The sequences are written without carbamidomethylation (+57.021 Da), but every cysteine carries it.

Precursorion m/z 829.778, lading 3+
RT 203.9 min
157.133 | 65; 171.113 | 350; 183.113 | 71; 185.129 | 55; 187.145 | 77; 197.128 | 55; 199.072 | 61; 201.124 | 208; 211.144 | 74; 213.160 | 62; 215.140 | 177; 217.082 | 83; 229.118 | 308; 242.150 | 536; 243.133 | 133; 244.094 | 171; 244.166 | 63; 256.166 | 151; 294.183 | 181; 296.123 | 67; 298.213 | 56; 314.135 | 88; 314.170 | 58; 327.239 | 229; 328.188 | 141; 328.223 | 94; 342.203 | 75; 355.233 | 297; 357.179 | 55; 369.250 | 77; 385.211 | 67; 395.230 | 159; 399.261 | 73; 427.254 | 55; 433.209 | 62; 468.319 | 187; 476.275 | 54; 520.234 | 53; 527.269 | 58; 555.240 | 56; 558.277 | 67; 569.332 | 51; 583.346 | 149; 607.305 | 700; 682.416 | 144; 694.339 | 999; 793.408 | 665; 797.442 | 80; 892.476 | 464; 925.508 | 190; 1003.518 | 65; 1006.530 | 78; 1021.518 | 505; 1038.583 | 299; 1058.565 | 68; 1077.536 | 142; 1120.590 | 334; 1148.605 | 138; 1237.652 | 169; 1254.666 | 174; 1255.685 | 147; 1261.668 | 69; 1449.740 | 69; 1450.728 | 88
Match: VAALLDVDQISEIVEVVSPDTFK
Confidence: possible, 50%
Alternatives: VAALLDVDQLSEIVEVVSPDTFK (possible, 50%)
The I/L forms fit the peaks equally well.
Measured neutral mass: 2486.312 Da
Assignments, taking the likeliest candidate:
157.133 | 65 <internal AL-CO>; 171.113 | 350 <b2>; 183.113 | 71 <internal IS-H2O>; 185.129 | 55 <internal AL>; 187.145 | 77 <?>; 197.128 | 55 <?>; 199.072 | 61 <internal SE-H2O>; 201.124 | 208 <internal IS>; 211.144 | 74 <?>; 213.160 | 62 <internal IV>; 215.140 | 177 <internal EI-CO>; 217.082 | 83 <internal SE>; 229.118 | 308 <internal LD>; 242.150 | 536 <b3>; 243.133 | 133 <internal EI>; 244.094 | 171 <internal DQ>; 244.166 | 63 <?>; 256.166 | 151 <internal AAL>; 294.183 | 181 <y2>; 296.123 | 67 <internal PDT-H2O>; 298.213 | 56 <internal ALL>; 314.135 | 88 <internal PDT>; 314.170 | 58 <?>; 327.239 | 229 <a4>; 328.188 | 141 <internal LDV>; 328.223 | 94 <?>; 342.203 | 75 <internal LLD>; 355.233 | 297 <b4>; 357.179 | 55 <internal DQI>; 369.250 | 77 <internal AALL>; 385.211 | 67 <?>; 395.230 | 159 <y3>; 399.261 | 73 <?>; 427.254 | 55 <internal VEVV>; 433.209 | 62 <?>; 468.319 | 187 <b5>; 476.275 | 54 <?>; 520.234 | 53 <?>; 527.269 | 58 <?>; 555.240 | 56 <?>; 558.277 | 67 <?>; 569.332 | 51 <?>; 583.346 | 149 <b6>; 607.305 | 700 <y5>; 682.416 | 144 <b7>; 694.339 | 999 <y6>; 793.408 | 665 <y7>; 797.442 | 80 <b8>; 892.476 | 464 <y8>; 925.508 | 190 <b9>; 1003.518 | 65 <y9-H2O>; 1006.530 | 78 <?>; 1021.518 | 505 <y9>; 1038.583 | 299 <b10>; 1058.565 | 68 <?>; 1077.536 | 142 <?>; 1120.590 | 334 <y10>; 1148.605 | 138 <?>; 1237.652 | 169 <?>; 1254.666 | 174 <b12>; 1255.685 | 147 <?>; 1261.668 | 69 <?>; 1449.740 | 69 <y13>; 1450.728 | 88 <?>

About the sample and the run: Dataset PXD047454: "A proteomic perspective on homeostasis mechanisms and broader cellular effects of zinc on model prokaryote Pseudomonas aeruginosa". The biological source of the sample is Pseudomonas aeruginosa PAO1. Cell pellets lysed in HEPES/SDS, benzonase, DTT/iodoacetamide, magnetic bead (SP3-like) clean-up, trypsin digestion; C18 nanoLC 240-min gradient on Q Exactive, DDA top10 and DIA 24 m/z windows. The sample: material: cells; medium: M9 minimal medium; time: 16 h (mid-log phase). For digestion, trypsin was used. Spectrometer: Q Exactive.